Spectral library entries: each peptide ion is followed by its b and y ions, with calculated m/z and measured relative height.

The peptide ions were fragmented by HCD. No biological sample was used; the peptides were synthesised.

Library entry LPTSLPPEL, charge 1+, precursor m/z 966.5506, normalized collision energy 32
211.144	3	b2
312.192	2	b3
358.197	12	y3
399.224	10	b4
455.250	100	y4
512.308	5	b5
568.334	1	y5

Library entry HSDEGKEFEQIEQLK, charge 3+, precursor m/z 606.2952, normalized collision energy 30
147.113	18	y1
225.098	2	b2
260.197	18	y2
315.695	4	y5^2
327.646	5	b6^2
340.125	3	b3
379.724	4	y6^2
388.255	18	y3
392.167	32	b7^2
444.245	2	y7^2
465.701	36	b8^2
469.168	2	b4
517.298	73	y4
517.779	6	y8^2
526.189	1	b5
530.223	36	b9^2
594.252	30	b10^2
630.382	85	y5
650.794	8	b11^2
654.284	14	b6
715.315	4	b12^2
758.441	74	y6
779.344	4	b13^2
783.327	100	b7
835.886	3	b14^2
887.483	48	y7
930.395	41	b8
1034.552	16	y8
1059.438	23	b9
1187.496	13	b10

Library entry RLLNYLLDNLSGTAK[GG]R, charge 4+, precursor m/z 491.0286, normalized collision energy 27
175.119	4	y1
249.163	3	b4^2
270.192	5	b2
295.174	1	y4^2
323.685	1	y5^2
330.695	4	b5^2
367.201	2	y6^2
383.277	8	b3
387.237	3	b6^2
396.883	1	y10^3
417.257	6	y2
423.743	3	y7^2
480.765	7	y8^2
488.294	11	y3
497.319	64	b4
538.278	15	y9^2
589.342	8	y4
594.820	36	y10^2
614.856	2	b10^2
646.363	41	y5
651.362	7	y11^2
660.383	100	b5
732.894	1	y12^2
733.395	69	y6
773.467	23	b6
846.479	10	y7
886.551	2	b7
960.522	4	y8
1001.578	2	b8
1075.549	5	y9
1115.621	1	b9

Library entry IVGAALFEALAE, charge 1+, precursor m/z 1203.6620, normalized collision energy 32
148.060	2	y1
213.160	14	b2
219.098	8	y2
270.181	18	b3
341.218	28	b4
412.255	100	b5
525.340	26	b6
672.408	7	b7
801.451	10	b8
872.488	9	b9